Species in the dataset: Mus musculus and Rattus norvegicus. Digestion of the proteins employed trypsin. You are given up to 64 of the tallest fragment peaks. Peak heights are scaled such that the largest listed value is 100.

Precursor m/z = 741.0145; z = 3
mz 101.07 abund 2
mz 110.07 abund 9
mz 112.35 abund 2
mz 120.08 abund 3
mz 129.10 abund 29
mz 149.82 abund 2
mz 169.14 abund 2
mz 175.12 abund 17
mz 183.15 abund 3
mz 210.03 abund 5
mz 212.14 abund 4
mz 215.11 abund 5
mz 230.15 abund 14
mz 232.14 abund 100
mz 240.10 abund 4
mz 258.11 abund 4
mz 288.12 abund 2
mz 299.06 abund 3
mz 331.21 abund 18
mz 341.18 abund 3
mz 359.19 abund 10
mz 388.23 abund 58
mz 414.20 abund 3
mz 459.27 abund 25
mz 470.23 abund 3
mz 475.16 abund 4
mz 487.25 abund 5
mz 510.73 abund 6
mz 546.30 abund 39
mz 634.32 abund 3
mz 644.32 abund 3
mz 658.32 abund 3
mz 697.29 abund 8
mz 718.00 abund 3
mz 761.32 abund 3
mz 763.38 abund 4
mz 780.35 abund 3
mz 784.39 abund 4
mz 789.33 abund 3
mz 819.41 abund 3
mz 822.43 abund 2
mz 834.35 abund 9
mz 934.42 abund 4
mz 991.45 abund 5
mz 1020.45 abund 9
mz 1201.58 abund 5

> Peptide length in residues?
21 amino acid residues.

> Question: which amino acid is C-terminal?
Arginine, symbol R.

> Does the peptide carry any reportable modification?
Yes, specifically trioxidation on C15.

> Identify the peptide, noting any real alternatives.
TKEQFGQDGPISVHC[Trioxidation]SAGVGR
Estimated confidence: 90%
Runners-up: -

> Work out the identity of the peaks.
y(1) +R 175.12; y(2) +G 232.14; y(3) +V 331.21; y(4) +G 388.23; y(5) +A 459.27; y(6) +S 546.30; y(7) +C[Trioxidation] 697.29; y(8) +H 834.35; y(10) +SV 1020.45; y(10) 2+ 510.73; b(2) +TK 230.15; b(3) +E 359.19; b(4) +Q 487.25; b(5) +F 634.32; b(7) +GQ 819.41; b(8) +D 934.42; b(9) +G 991.45; b(11) +PI 1201.58; y(2)-NH3 215.11; b(2)-H2O 212.14; b(3)-H2O 341.18; int EQ-H2O 240.10; int EQ 258.11; int SVHC[Trioxidation] 475.16; Q immonium 101.07; H immonium 110.07; F immonium 120.08

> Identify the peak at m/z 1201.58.
m/z 1201.58 is b(11): the first 11 residues (TKEQFGQDGPI), charge 1+.

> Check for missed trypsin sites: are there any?
No cut occurred after K2, so the count is 1.

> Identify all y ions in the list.
y1, y2, y3, y4, y5, y6, y7, y8 and y10.